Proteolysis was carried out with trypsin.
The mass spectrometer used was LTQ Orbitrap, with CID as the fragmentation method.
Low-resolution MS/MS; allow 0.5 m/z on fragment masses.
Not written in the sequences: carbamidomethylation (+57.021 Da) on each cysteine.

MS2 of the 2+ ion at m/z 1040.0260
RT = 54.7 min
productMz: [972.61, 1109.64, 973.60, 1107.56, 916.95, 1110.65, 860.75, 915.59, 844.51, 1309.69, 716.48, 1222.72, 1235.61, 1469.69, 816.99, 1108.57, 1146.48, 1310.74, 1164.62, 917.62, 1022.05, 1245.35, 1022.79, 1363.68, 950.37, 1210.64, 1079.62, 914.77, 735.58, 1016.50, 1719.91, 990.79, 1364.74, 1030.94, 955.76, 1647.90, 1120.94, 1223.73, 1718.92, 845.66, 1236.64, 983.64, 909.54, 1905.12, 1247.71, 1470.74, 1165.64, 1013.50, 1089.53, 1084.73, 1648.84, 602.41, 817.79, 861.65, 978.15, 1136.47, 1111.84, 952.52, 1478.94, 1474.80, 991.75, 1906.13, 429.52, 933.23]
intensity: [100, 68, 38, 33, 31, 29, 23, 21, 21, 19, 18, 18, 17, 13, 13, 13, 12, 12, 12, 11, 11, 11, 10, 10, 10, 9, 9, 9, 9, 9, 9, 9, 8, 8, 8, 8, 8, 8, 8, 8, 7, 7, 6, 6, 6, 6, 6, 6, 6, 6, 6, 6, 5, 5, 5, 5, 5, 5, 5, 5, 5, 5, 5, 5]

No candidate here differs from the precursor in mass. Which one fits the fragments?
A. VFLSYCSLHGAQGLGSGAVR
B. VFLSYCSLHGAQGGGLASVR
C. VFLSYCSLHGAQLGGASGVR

VFLSYCSLHGAQGGGLASVR, listed as B. Per candidate, the matched b and y ions number 20 for A, 23 for B and 20 for C.

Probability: 99%
Fragment ions: 602.41: y_6, 716.48: y_8, 735.58: y_15 2+, 816.99: y_16 2+, 844.51: y_9, 845.66: y_9 isotope, 860.75: y_17 2+, 915.59: y_10, 916.95: y_18 2+, 952.52: b_8-H2O, 972.61: y_11, 973.60: y_11 isotope, 990.79: y_19 2+, 1030.94: precursor-H2O 2+, 1079.62: a_9, 1089.53: b_9-H2O, 1107.56: b_9, 1108.57: b_9 isotope, 1109.64: y_12, 1110.65: y_12 isotope, 1164.62: b_10, 1165.64: b_10 isotope, 1222.72: y_13, 1223.73: y_13 isotope, 1235.61: b_11, 1236.64: b_11 isotope, 1309.69: y_14, 1310.74: y_14 isotope, 1363.68: b_12, 1364.74: b_12 isotope, 1469.69: y_15, 1470.74: y_15 isotope, 1647.90: b_16, 1648.84: b_16 isotope, 1718.92: b_17, 1719.91: y_17, 1905.12: b_19, 1906.13: b_19 isotope